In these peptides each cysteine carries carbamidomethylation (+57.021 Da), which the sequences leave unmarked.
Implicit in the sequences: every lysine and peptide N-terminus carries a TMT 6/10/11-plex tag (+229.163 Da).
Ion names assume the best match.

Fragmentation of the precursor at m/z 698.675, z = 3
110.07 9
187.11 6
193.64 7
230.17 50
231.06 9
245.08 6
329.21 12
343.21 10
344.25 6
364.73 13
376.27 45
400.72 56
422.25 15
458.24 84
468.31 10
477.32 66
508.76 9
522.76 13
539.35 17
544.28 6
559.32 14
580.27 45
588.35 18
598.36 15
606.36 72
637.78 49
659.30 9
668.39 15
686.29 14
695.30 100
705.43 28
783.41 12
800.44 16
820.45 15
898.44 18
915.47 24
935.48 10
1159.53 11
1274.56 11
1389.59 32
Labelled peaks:
695.30	b10^2
458.24	b6^2
606.36	y3
477.32	y2
400.72	b5^2
230.17	intact tag
637.78	b9^2
580.27	b8^2
376.27	y1
1389.59	b10
705.43	y4
915.47	b6
588.35	y3-H2O
898.44	b6-NH3
539.35	b3-NH3
800.44	b5
820.45	y5
668.39	b4-NH3
686.29	b10-H2O^2
522.76	b7^2
783.41	b5-NH3
1159.53	b8
1274.56	b9
468.31	b2-NH3
343.21	b4^2
935.48	y6
231.06	int(DD)
193.64	b1^2
245.08	int(ED)
Ranking:
1. RVAEDDEDDDVETK: firm
Chemical formula: C80[13C]8H142N20[15N]2O36
Calculated mass: 2093.0166 Da
Backbone bonds with an ion: 11 of 13
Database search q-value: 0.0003
Measured neutral mass: 2093.003 Da

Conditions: Digested with trypsin. Tandem mass spectra were obtained by HCD.